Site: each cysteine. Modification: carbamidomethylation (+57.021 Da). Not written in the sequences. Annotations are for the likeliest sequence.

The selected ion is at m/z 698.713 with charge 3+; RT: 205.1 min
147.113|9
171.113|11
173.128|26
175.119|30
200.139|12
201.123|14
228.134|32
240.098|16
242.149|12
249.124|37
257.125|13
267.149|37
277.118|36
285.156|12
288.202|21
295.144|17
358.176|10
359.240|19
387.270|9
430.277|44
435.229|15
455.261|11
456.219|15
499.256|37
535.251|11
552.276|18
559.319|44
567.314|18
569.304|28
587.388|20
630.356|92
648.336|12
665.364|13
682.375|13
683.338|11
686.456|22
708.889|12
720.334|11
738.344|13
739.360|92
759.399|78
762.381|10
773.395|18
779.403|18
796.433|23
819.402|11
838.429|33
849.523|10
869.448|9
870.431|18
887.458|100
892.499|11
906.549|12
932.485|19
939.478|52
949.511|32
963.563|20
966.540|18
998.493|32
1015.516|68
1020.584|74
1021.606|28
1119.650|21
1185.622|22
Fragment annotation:
y8: 887.46
y6: 630.36
y7: 759.40
y9: 1015.52
y4: 430.28
y5: 559.32
y9-H2O^2: 499.26
b2: 228.13
y9-NH3: 998.49
b9-NH3: 949.51
y1: 175.12
b5: 569.30
b7: 796.43
y11: 1185.62
y2: 288.20
y3: 359.24
b9: 966.54
b7-NH3: 779.40
b5-NH3: 552.28
y8-NH3: 870.43
b4: 456.22
y8-H2O^2: 435.23
internal QQ: 257.13
b6-NH3: 665.36
a2: 200.14
internal NLG: 285.16
internal IQ: 242.15
internal NNLL: 455.26
internal LG: 171.11
y8-H2O: 869.45
Sequence: LNNNLLNLGIQQEAEAALR (prob. 0.99)
Mods: none | Molecular formula: C89H152N28O30 | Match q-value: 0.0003 | Precursor neutral mass: 2093.117 Da | Stretches of unproven order: L1-N2, L6-N7

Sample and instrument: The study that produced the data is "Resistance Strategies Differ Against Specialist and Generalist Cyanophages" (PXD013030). Sample conditions: organism: Synechococcus; treatment: cyanophage infection. Digested with trypsin. The mass spectrometer used was Q Exactive, with HCD as the fragmentation method.